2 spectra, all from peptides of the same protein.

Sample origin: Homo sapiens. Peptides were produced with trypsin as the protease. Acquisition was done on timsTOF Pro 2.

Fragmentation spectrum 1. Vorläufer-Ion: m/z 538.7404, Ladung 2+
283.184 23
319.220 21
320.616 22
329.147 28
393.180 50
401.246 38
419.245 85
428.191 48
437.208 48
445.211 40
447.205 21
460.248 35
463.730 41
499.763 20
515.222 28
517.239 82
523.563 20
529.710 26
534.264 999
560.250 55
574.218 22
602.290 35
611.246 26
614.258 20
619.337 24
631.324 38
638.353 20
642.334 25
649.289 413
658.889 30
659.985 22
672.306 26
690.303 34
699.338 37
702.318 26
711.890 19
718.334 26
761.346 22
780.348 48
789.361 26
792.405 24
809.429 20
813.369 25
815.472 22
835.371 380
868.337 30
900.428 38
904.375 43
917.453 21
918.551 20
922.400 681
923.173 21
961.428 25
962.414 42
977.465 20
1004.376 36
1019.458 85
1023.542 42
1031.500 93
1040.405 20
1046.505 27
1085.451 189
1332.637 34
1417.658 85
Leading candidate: GPSWDPFRD
Certainty: confident, 99%
What each peak is:
- 437.21: y3+
- 534.26: y4+
- 649.29: y5+
- 835.37: y6+
- 922.40: y7+
- 1019.46: y8+
- 428.19: b4+
- 517.24: y4-NH3+

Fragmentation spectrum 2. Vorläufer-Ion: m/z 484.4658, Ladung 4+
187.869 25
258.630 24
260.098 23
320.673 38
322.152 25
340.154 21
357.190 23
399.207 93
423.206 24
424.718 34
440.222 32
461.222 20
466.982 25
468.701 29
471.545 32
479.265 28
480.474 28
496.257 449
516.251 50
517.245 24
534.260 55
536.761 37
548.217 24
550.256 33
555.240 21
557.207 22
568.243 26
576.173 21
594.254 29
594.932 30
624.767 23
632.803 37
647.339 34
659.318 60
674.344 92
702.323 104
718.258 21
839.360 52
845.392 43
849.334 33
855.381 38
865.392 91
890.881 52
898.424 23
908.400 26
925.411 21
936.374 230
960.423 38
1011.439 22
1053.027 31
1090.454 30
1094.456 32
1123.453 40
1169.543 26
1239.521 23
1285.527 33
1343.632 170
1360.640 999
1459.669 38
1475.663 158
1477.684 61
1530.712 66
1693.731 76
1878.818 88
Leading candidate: GPSW[+31.9898]DPFRDWYPHSR
Certainty: fairly confident, 90%
What each peak is:
- 399.21: y3+
- 496.26: y4+
- 659.32: y5+
- 845.39: y6+
- 423.21: y6++
- 960.42: y7+
- 1360.64: y10+
- 1475.66: y11+
- 1693.73: y12+
- 890.88: y13++
- 594.25: y13+++
- 1090.45: b9+
- 550.26: y8-NH3++
- 1343.63: y10-NH3+
- 516.25: internal DPFR
- 702.32: internal PFRDW
- 865.39: internal PFRDWY

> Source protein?
Heat shock protein beta-1 (HSPB1, P04792).

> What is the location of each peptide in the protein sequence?
GPSWDPFRD (13-21), GPSWDPFRDWYPHSR (13-27).

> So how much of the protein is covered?
Together they cover 15 out of 205 residues (7%).